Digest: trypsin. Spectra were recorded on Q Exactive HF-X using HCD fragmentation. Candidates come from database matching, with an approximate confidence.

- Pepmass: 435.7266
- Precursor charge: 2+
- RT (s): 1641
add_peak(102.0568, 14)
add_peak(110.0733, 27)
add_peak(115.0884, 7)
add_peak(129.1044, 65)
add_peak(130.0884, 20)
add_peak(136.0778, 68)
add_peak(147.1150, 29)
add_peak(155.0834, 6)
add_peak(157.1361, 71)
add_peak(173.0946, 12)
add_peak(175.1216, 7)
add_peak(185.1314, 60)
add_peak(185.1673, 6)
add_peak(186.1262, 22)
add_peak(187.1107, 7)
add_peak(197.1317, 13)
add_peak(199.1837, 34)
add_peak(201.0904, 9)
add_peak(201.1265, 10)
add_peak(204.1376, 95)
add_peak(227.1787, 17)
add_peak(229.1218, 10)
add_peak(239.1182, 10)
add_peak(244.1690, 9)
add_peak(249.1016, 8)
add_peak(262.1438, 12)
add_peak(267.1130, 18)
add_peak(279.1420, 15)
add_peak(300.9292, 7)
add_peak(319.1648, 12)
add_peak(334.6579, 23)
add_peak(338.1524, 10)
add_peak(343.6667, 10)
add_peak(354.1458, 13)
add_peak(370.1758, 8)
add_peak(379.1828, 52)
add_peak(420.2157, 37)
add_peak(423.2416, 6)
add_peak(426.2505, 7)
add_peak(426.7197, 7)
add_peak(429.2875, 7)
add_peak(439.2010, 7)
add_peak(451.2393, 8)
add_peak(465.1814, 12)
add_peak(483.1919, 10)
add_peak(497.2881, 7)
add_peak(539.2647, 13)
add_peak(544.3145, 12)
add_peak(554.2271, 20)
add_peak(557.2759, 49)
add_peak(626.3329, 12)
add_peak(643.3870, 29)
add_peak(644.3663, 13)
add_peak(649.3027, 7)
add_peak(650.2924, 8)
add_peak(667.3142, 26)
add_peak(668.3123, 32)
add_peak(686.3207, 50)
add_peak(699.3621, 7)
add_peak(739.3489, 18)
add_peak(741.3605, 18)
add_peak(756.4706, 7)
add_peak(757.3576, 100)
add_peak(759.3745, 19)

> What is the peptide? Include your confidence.
EAHDTLGK
ID confidence: firm

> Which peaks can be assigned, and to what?
102.0568,a1
110.0733,imm. H
129.1044,y1-H2O
130.0884,y1-NH3
147.1150,y1
173.0946,a2
186.1262,y2-H2O
187.1107,y2-NH3
201.0904,b2
201.1265,y4-NH3^2
204.1376,y2
338.1524,b3
354.1458,internal HDT
426.7197,precursor-H2O^2
554.2271,b5
649.3027,b6-H2O
667.3142,b6

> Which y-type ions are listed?
y1 and y2.

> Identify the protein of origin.
Replication restart protein PriA (priA, A0A2R8A0P2, Carnobacterium divergens), residues 191 to 198.

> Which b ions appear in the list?
b2, b3, b5 and b6.